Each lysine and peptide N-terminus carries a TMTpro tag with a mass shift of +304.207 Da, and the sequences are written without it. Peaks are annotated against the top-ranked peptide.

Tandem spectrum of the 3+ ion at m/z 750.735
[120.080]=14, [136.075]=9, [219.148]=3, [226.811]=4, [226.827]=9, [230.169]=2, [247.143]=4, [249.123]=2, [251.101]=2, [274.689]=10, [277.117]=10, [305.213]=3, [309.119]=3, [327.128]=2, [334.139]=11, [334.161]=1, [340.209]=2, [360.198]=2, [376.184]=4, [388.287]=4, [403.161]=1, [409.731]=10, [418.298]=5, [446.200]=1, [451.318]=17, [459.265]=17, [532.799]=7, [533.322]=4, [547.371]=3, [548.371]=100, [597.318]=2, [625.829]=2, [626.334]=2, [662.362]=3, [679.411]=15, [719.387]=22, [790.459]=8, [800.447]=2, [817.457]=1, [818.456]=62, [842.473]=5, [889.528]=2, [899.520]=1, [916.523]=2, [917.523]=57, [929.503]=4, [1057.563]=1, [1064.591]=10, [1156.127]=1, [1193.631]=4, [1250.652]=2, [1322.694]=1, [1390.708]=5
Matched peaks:
451.32	y1 +K
548.37	y2 +P
274.69	y2++
679.41	y3 +M
340.21	y3++
842.47	y4 +Y
929.50	y5 +S
1057.56	y7 +GA
418.30	b1 +I
533.32	b2 +D
662.36	b3 +E
719.39	b4 +G
818.46	b5 +V
917.52	b6 +V
1064.59	b7 +F
1193.63	b8 +E
1250.65	b9 +G
800.45	b5-H2O
899.52	b6-H2O
1390.71	b11-H2O
790.46	a5
889.53	a6
219.15	int. VF-CO
247.14	int. VF
249.12	int. FE-CO
251.10	int. SY
277.12	int. FE
334.14	int. FEG
376.18	int. VFE
120.08	F immonium
136.08	Y immonium
305.21	intact tag
Leading candidate: IDEGVVFEGASYMPK, probability 99%
Share of listed intensity explained: 84%; Measured neutral mass: 2249.183 Da

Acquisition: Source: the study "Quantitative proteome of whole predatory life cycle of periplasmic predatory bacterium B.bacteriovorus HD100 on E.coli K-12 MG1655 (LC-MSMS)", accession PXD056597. Sampled organism(s): Bdellovibrio bacteriovorus HD100. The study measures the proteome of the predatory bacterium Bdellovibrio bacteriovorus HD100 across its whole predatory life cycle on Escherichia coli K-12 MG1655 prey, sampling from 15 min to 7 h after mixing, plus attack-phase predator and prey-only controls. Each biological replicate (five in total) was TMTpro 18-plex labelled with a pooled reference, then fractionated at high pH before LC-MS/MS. Conditions of this sample: strain: HD100 and K-12 MG1655; material: cell pellet; genotype: wild type; medium: Ca/HEPES buffer. Proteolysis: trypsin. Mass spectrometer used: Orbitrap Fusion Lumos.